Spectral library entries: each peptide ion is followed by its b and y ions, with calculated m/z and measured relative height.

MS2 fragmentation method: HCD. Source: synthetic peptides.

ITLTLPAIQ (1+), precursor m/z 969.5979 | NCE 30
'428.250': 100 <y4>;
'429.271': 39 <b4>;
'260.160': 26 <y2>;
'215.139': 24 <b2>;
'328.223': 13 <b3>;
'541.334': 10 <y5>;
'542.355': 10 <b5>;
'710.445': 8 <b7>;
'147.076': 5 <y1>

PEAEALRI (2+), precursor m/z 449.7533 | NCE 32
'672.404': 100 <y6>;
'801.446': 79 <y7>;
'227.103': 35 <b2>;
'472.324': 20 <y4>;
'601.367': 18 <y5>;
'298.140': 8 <b3>;
'288.203': 6 <y2>;
'401.287': 5 <y3>;
'384.206': 4 <b7++>;
'132.102': 3 <y1>;
'427.182': 3 <b4>;
'498.219': 1 <b5>

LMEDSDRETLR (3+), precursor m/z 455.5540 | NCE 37
'438.730': 100 <y7++>;
'626.285': 78 <y10++>;
'175.119': 70 <y1>;
'560.765': 70 <y9++>;
'337.701': 50 <y5++>;
'496.244': 26 <y8++>;
'389.251': 20 <y3>;
'518.293': 19 <y4>;
'288.203': 9 <y2>;
'395.214': 7 <y6++>;
'245.132': 4 <b2>;
'1077.452': 2 <b9>

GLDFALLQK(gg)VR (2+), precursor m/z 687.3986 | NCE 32
'757.468': 100 <y5>;
'870.552': 93 <y6>;
'644.384': 75 <y4>;
'941.589': 67 <y7>;
'286.140': 43 <b3>;
'516.325': 27 <y3>;
'504.245': 25 <b5>;
'1088.657': 18 <y8>;
'1203.684': 17 <y9>;
'171.113': 15 <b2>;
'175.119': 14 <y1>;
'617.329': 14 <b6>;
'274.187': 11 <y2>;
'433.208': 6 <b4>;
'730.413': 4 <b7>;
'435.780': 3 <y6++>;
'544.832': 3 <y8++>;
'379.238': 2 <y5++>;
'471.298': 2 <y7++>;
'602.346': 1 <y9++>;
'1100.610': 1 <b9>;
'1199.678': 1 <b10>

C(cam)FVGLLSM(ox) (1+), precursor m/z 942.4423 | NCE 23
'690.364': 100 <b6>;
'577.280': 36 <b5>;
'777.396': 30 <b7>;
'253.085': 13 <y2>;
'366.169': 9 <y3>;
'407.175': 7 <b3>;
'166.053': 3 <y1>;
'308.106': 3 <b2>;
'464.196': 3 <b4>

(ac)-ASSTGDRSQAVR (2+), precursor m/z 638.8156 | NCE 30
'358.712': 100 <y6++>;
'175.119': 56 <y1>;
'1102.512': 23 <b11>;
'560.315': 14 <y5>;
'1003.444': 14 <b10>;
'201.087': 8 <b2>;
'345.224': 6 <y3>;
'274.187': 5 <y2>;
'582.292': 5 <y11++>;
'717.316': 5 <b7>;
'416.225': 4 <y7++>;
'473.283': 4 <y4>;
'502.226': 4 <b10++>;
'932.407': 4 <b9>;
'288.119': 3 <b3>;
'444.736': 3 <y8++>;
'495.260': 3 <y9++>;
'538.776': 3 <y10++>;
'804.348': 3 <b8>;
'466.707': 1 <b9++>

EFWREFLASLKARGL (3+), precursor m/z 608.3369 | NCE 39
'544.357': 100 <y5>;
'744.473': 72 <y7>;
'416.262': 66 <y4>;
'815.510': 58 <y8>;
'895.410': 39 <b6>;
'657.441': 35 <y6>;
'748.341': 28 <b5>;
'773.946': 25 <y13++>;
'372.740': 17 <y7++>;
'1008.494': 17 <b7>;
'619.299': 12 <b4>;
'272.682': 9 <y5++>;
'345.224': 9 <y3>;
'847.480': 9 <y14++>;
'928.594': 9 <y9>;
'1079.531': 9 <b8>;
'329.224': 8 <y6++>;
'408.259': 8 <y8++>;
'1166.563': 8 <b9>;
'680.907': 6 <y12++>;
'277.118': 5 <b2>;
'132.102': 4 <y1>;
'448.208': 4 <b6++>;
'704.375': 4 <b11++>;
'189.123': 3 <y2>;
'1075.662': 3 <y10>;
'374.674': 2 <b5++>;
'464.801': 2 <y9++>;
'1204.705': 2 <y11>;
'1279.647': 2 <b10>;
'173.116': 1 <y3++>;
'504.751': 1 <b7++>

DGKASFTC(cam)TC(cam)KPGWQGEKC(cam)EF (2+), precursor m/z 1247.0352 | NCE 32
'1237.531': 100 <y10>;
'372.188': 75 <b4>;
'583.254': 62 <y4>;
'769.319': 51 <y6>;
'1256.540': 48 <b11>;
'459.220': 44 <b5>;
'1189.522': 38 <y20++>;
'1164.496': 37 <b20++>;
'606.288': 28 <b6>;
'301.151': 23 <b3>;
'707.336': 22 <b7>;
'455.159': 19 <y3>;
'944.395': 16 <y15++>;
'1061.445': 16 <y17++>;
'712.297': 15 <y5>;
'867.367': 15 <b8>;
'1019.959': 15 <b18++>;
'1140.478': 15 <y9>;
'897.377': 13 <y7>;
'1099.974': 13 <b19++>;
'1096.964': 12 <y18++>;
'1161.011': 12 <y19++>;
'1365.626': 12 <y11>

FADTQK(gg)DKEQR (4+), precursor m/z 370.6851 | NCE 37
'303.178': 100 <y2>;
'675.342': 94 <y5>;
'560.315': 80 <y4>;
'432.220': 59 <y3>;
'175.119': 52 <y1>;
'219.113': 17 <b2>;
'917.480': 12 <y6>;
'459.244': 9 <y6++>;
'334.140': 8 <b3>;
'280.661': 7 <y4++>;
'338.175': 6 <y5++>;
'435.187': 4 <b4>;
'350.173': 3 <b8+++>